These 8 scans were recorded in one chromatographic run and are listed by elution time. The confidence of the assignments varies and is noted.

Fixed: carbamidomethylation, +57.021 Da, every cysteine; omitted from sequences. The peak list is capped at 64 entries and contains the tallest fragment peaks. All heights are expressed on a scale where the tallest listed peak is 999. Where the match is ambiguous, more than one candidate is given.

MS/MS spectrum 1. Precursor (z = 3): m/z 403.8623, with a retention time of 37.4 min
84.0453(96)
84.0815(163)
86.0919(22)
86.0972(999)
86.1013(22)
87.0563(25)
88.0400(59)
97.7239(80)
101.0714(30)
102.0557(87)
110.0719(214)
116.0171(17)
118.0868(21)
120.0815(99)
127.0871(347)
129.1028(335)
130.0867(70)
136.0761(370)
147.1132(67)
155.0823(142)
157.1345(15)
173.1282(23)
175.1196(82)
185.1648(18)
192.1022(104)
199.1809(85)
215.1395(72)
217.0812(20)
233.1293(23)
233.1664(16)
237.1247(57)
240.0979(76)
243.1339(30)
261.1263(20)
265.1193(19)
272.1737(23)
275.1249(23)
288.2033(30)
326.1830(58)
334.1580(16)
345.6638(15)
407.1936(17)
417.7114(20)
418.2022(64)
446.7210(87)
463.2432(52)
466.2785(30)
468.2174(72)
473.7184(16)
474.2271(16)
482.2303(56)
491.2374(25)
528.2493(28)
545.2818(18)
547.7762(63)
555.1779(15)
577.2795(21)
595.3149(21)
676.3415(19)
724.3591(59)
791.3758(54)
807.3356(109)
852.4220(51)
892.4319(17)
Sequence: GPYTDNVHHAV (confidence 95%)
Share of listed intensity explained: 29%; Precursor neutral mass: 1208.565 Da
Fragment ions:
87.0563  immonium N
88.0400  immonium D
110.0719  immonium H
118.0868  y1+
127.0871  a2+
136.0761  immonium Y
155.0823  b2+
326.1830  y3+
446.7210  y8++
463.2432  y4+
528.2493  y9++
791.3758  y7+
892.4319  y8+

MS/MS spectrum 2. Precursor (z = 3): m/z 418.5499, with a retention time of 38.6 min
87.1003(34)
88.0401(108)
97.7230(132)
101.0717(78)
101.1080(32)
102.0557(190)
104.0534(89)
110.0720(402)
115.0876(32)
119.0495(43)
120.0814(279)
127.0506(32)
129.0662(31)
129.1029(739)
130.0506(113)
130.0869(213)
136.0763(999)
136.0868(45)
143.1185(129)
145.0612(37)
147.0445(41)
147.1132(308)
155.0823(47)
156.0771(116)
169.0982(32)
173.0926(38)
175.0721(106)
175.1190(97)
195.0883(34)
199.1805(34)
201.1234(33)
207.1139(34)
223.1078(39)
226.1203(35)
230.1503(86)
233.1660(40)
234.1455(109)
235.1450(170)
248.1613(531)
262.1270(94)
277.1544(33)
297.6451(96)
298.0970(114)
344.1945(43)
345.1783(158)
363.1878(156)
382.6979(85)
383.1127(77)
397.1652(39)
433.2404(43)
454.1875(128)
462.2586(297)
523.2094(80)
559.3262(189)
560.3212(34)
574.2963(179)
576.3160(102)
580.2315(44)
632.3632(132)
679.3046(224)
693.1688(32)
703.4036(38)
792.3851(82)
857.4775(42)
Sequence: VCHGPAGIVDTK (confidence 99%)
Share of listed intensity explained: 46%; Precursor neutral mass: 1252.628 Da
Fragment ions:
88.0401  immonium D
101.1080  immonium K
110.0720  immonium H
129.1029  y1-H2O+
130.0869  y1-NH3+
147.1132  y1+
173.0926  y3-H2O++
226.1203  internal GPA
230.1503  y2-H2O+
248.1613  y2+
345.1783  y3-H2O+
363.1878  y3+
397.1652  b3+
454.1875  b4+
462.2586  y4+
632.3632  y6+
679.3046  b7+
703.4036  y7+
792.3851  b8+
857.4775  y9+

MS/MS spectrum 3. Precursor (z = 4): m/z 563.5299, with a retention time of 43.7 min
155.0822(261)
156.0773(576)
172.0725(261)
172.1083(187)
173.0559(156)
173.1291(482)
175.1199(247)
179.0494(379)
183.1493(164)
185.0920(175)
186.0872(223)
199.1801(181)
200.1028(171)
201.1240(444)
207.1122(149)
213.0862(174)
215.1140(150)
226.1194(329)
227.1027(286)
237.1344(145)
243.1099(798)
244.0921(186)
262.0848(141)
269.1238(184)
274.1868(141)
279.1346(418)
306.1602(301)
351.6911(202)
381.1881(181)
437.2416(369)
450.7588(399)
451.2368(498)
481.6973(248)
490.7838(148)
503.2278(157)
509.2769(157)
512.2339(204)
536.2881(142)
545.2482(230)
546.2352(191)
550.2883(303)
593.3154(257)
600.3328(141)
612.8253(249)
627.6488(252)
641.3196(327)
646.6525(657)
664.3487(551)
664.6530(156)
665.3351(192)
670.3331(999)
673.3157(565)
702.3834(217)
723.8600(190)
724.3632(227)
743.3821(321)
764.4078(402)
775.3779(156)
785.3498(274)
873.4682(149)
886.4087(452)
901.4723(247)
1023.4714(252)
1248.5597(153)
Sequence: GGQAGPRPGQPPQHTDSFNRF (confidence 90%)
Share of listed intensity explained: 30%; Precursor neutral mass: 2250.090 Da
Fragment ions:
215.1140  a3+
226.1194  internal AGP
243.1099  b3+
381.1881  b9-NH3++
503.2278  y8-H2O++
512.2339  y8++
627.6488  y16+++
646.6525  y17+++
670.3331  y5+
673.3157  y11++
785.3498  y6+
886.4087  y7+
1023.4714  y8+
1248.5597  y10+

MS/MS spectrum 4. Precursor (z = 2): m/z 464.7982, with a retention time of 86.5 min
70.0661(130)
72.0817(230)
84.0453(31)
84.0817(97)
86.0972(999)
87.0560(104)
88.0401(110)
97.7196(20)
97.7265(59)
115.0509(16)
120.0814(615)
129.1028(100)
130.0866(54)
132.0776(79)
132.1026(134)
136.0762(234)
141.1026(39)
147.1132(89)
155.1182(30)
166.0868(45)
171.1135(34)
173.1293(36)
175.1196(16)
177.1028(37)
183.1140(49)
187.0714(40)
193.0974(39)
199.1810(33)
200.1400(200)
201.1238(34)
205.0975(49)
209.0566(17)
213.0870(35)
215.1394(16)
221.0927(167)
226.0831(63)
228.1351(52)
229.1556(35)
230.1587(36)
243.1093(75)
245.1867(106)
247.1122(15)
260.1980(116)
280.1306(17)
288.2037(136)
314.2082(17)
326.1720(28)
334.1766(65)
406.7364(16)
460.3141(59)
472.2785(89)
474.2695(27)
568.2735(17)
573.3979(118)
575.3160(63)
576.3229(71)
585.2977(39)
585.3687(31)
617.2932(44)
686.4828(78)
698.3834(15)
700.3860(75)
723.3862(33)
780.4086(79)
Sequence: NQILSLIK (confidence 80%); alternatively another sequence or form (confidence 20%)
Precursor neutral mass: 927.582 Da
Fragment ions:
84.0453  immonium Q-NH3
84.0817  immonium K-NH3
86.0972  immonium L/I
87.0560  a1+
129.1028  y1-H2O+
130.0866  y1-NH3+
147.1132  y1+
226.0831  b2-NH3+
243.1093  b2+
260.1980  y2+
314.2082  internal ILS
460.3141  y4+
573.3979  y5+
686.4828  y6+

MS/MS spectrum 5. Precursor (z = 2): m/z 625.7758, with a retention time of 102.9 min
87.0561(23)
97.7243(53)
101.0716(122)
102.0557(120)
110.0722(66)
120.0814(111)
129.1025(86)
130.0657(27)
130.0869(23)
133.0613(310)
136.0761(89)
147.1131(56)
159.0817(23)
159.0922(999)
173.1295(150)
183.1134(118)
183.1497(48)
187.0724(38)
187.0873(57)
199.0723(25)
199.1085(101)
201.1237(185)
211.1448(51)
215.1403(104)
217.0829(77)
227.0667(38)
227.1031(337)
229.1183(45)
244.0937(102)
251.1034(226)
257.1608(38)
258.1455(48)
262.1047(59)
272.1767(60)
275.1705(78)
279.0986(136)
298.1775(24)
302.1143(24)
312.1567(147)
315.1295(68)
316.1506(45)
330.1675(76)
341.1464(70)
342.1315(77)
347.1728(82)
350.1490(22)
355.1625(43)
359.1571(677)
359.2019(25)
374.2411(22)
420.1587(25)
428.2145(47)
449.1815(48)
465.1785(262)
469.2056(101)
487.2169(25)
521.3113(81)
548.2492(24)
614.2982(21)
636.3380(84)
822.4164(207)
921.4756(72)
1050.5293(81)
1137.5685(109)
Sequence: DYWIGEQPEN (confidence 99%)
Share of listed intensity explained: 59%; Precursor neutral mass: 1249.537 Da
Fragment ions:
87.0561  immonium N
101.0716  immonium Q
102.0557  immonium E
133.0613  y1+
136.0761  immonium Y
159.0922  immonium W
187.0724  internal GE
199.1085  internal PE-CO
227.1031  internal PE
244.0937  y2-H2O+
251.1034  a2+
262.1047  y2+
279.0986  b2+
315.1295  internal GEQ
341.1464  y3-H2O+
342.1315  y3-NH3+
350.1490  internal YW
355.1625  internal EQP
359.1571  y3+
428.2145  internal IGEQ
465.1785  b3+
469.2056  y4-H2O+
487.2169  y4+

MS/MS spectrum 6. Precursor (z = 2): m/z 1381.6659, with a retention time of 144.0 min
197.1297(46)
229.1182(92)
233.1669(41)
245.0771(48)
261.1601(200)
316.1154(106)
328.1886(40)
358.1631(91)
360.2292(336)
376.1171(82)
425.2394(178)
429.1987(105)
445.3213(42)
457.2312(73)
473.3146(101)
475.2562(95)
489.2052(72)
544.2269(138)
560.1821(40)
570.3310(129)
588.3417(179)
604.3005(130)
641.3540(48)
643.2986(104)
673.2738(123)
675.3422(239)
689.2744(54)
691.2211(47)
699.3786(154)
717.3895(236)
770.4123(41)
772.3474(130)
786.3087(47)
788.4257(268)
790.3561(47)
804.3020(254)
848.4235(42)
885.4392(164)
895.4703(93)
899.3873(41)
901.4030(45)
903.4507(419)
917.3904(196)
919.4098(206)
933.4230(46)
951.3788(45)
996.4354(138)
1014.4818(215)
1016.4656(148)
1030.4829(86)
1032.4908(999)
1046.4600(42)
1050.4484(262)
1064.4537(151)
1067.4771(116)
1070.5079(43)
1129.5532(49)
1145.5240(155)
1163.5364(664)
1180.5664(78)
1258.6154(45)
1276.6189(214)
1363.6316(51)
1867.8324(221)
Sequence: PVLDLGWNPFDDNVIASASEDCSIK (confidence 90%)
Share of listed intensity explained: 20%; Precursor neutral mass: 2761.317 Da
Fragment ions:
197.1297  b2+
425.2394  b4+
895.4703  b8+
996.4354  y9+
1050.4484  y10-NH3+
1067.4771  y10+
1163.5364  y11-NH3+
1180.5664  y11+
1867.8324  y17+

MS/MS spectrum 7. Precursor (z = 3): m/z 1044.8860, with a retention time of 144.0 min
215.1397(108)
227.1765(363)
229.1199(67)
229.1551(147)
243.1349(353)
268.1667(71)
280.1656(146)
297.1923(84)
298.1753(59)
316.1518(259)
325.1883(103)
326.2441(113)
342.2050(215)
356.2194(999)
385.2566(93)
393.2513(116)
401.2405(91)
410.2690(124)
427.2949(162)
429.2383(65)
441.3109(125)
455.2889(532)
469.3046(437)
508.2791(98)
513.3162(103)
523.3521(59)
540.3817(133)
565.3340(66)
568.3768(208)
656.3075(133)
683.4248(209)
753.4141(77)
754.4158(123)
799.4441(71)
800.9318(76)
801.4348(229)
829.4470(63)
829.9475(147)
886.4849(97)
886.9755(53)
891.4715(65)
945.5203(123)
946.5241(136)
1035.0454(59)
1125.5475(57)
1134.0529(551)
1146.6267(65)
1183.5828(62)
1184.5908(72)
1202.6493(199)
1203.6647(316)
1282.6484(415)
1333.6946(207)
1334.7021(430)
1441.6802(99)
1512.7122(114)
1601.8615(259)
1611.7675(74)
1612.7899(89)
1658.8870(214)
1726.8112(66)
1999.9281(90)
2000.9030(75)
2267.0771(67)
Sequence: ILELVPTVPGICLDVANGYSEHFVDFVK selected as M+1 (confidence 99%)
Share of listed intensity explained: 48%; Precursor neutral mass: 3131.636 Da (M+1 peak)
Fragment ions:
227.1765  b2+
229.1551  y2-NH3+
268.1667  internal PGI
280.1656  internal VPT-H2O
298.1753  internal VPT
342.2050  internal ELV
356.2194  b3+
393.2513  y3+
441.3109  a4+
455.2889  internal LELV
469.3046  b4+
508.2791  y4+
540.3817  a5+
565.3340  internal PTVPGI
568.3768  b5+
656.3075  internal PGICLD
754.4158  y6+
891.4715  y7+
1134.0529  y20++
1183.5828  y21++
1441.6802  y12+
1512.7122  y13+
1726.8112  y15+
1999.9281  y17+
2267.0771  y20+

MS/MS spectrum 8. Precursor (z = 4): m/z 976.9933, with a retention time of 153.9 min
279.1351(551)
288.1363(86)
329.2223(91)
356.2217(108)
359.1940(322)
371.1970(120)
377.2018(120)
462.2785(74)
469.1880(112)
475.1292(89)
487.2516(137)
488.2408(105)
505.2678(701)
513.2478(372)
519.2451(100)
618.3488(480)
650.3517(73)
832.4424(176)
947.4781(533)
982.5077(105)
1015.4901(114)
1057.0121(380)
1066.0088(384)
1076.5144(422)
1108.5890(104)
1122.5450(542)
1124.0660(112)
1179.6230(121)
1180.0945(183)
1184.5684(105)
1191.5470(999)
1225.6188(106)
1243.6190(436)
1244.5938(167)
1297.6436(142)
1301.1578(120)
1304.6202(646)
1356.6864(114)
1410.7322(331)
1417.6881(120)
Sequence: FDLHPSTAIDSILSKEDCTLIEILDEDDVLQETK selected as M+2 (confidence 99%)
Share of listed intensity explained: 81%; Precursor neutral mass: 3903.944 Da (M+2 peak)
Fragment ions:
329.2223  internal LSK
356.2217  internal LIE
359.1940  y3-H2O+
371.1970  internal LQE
377.2018  y3+
475.1292  internal DEDD
487.2516  y4-H2O+
488.2408  y4-NH3+
505.2678  y4+
513.2478  b4+
618.3488  y5+
832.4424  y7+
947.4781  y8+
982.5077  b9+
1015.4901  b18++
1057.0121  b19-H2O++
1066.0088  b19++
1076.5144  y9+
1122.5450  b20++
1184.5684  b11+
1191.5470  y10+
1243.6190  b22++
1297.6436  b12+
1304.6202  y11+
1356.6864  b24++
1410.7322  b13+
1417.6881  y12+

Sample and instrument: Sample species: Nematostella vectensis. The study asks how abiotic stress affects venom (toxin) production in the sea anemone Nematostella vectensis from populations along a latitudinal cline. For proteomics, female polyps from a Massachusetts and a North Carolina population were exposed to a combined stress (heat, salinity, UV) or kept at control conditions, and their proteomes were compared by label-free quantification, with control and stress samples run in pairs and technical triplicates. Experimental condition: material: whole polyps (3 females pooled); strain: North Carolina population; treatment: control (20 °C, normal conditions). The protein sample was treated with trypsin for digestion. The instrument was Q Exactive, and the fragmentation method was HCD.